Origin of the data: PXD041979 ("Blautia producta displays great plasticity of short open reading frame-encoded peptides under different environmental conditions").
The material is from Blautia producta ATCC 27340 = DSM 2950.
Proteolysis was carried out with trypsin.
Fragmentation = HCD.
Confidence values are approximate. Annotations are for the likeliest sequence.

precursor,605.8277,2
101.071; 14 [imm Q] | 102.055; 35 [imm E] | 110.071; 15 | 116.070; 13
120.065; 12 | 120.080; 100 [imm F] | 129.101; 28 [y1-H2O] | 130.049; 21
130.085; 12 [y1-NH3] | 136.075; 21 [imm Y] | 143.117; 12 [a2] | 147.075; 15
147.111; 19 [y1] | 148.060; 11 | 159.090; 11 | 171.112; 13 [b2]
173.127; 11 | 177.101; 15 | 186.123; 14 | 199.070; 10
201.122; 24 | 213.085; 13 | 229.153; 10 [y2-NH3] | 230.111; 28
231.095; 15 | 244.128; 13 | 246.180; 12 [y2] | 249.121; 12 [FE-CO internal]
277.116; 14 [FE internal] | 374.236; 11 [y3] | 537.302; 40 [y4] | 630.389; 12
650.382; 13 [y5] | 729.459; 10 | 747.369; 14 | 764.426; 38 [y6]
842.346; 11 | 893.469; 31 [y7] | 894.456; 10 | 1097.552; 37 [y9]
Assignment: LGFENIYQVK, 99%
Modified residues: none | Molecular formula: C57H87N13O16 | Calculated monoisotopic mass: 1209.6394 Da | Error: +1.2 ppm | Matched intensity: 62% | Cleavages seen: 9 of 9 | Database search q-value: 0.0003 | Neutral mass: 1209.641 Da | Residues the ladder does not order: none